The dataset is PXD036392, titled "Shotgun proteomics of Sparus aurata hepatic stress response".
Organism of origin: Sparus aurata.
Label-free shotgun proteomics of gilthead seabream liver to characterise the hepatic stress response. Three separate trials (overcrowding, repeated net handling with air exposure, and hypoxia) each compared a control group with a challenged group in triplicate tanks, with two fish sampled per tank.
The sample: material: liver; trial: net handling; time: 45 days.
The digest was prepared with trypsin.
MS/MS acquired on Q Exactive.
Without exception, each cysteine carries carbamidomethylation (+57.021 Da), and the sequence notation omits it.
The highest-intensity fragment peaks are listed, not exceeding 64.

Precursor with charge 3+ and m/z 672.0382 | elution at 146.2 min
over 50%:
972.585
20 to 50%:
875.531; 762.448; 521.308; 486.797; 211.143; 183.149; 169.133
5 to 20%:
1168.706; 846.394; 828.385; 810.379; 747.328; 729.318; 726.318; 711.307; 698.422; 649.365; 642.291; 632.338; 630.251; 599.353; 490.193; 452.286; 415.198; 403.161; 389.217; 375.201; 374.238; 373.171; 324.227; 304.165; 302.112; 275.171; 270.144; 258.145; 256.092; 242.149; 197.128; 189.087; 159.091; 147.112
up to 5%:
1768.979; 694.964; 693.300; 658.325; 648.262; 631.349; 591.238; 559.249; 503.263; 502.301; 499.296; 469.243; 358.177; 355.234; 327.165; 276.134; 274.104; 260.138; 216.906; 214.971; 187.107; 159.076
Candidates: {"VSTWDTGVPVPLLQFVGAK": "99%"}
Protein's organism: Sparus aurata
Precursor neutral mass: 2013.093 Da
Assigned peaks: 972.585 y9, 762.448 y7, 183.149 internal PL-CO, 169.133 internal VP-CO, 211.143 internal PL, 875.531 y8, 521.308 y5, 486.797 y9++, 197.128 internal VP, 649.365 y6, 275.171 y3, 599.353 internal PLLQF, 747.328 b7, 846.394 b8, 828.385 b8-H2O, 374.238 y4, 1168.706 y11, 729.318 b7-H2O, 452.286 internal PLLQ, 698.422 internal PLLQFV, 324.227 internal PLL, 159.091 W immonium, 242.149 internal LQ, 147.112 y1, 403.161 internal TWD, 258.145 y3-NH3, 270.144 b3-H2O, 375.201 internal QFV, 490.193 internal STWD, 302.112 internal WD, 304.165 internal FVG, 373.171 internal DTGV, 389.217 internal LQF, 632.338 y6-NH3, 256.092 internal DTG-H2O, 189.087 internal ST, 355.234 internal LLQ, 274.104 internal DTG, 276.134 internal QF, 159.076 internal TG, 502.301 internal LLQF, 187.107 b2